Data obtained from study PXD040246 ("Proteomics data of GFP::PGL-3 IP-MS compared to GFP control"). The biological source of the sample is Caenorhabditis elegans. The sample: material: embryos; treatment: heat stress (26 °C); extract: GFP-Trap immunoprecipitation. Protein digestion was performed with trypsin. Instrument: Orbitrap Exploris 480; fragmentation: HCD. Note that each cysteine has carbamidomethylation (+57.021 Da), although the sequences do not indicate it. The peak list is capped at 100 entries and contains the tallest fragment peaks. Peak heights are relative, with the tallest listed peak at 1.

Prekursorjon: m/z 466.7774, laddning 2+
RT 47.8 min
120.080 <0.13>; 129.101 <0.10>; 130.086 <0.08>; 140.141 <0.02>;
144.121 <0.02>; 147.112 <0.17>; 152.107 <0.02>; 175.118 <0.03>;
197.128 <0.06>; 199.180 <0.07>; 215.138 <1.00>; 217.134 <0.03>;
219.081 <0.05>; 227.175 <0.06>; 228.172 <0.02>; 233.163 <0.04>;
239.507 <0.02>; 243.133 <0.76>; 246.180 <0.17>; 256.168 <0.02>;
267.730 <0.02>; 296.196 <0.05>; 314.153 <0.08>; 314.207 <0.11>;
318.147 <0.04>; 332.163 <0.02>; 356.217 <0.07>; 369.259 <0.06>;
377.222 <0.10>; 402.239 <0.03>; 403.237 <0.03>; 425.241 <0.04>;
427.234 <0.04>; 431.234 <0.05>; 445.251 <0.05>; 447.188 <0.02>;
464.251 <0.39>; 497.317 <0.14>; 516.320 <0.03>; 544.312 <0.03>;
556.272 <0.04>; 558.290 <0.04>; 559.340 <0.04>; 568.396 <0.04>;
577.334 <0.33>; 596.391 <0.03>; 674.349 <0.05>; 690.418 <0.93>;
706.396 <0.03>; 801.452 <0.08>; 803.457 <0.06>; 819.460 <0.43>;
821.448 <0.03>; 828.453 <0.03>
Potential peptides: {"LELLSMVK": 0.99}
Modified residues: none
Bonds covered: 7 of 7
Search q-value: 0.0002
Taxon: Caenorhabditis elegans
Measured neutral mass: 931.540 Da
Assigned peaks:
m/z 147.112: y1
m/z 246.180: y2
m/z 377.222: y3
m/z 464.251: y4
m/z 577.334: y5
m/z 690.418: y6
m/z 819.460: y7
m/z 243.133: b2
m/z 356.217: b3
m/z 129.101: y1-H2O
m/z 130.086: y1-NH3
m/z 228.172: y2-H2O
m/z 801.452: y7-H2O
m/z 215.138: a2
m/z 199.180: internal LL-CO
m/z 219.081: internal SM
m/z 227.175: internal LL
m/z 296.196: internal LLS-H2O
m/z 314.153: internal LSM-H2O
m/z 314.207: internal LLS
m/z 318.147: internal SMV
m/z 332.163: internal LSM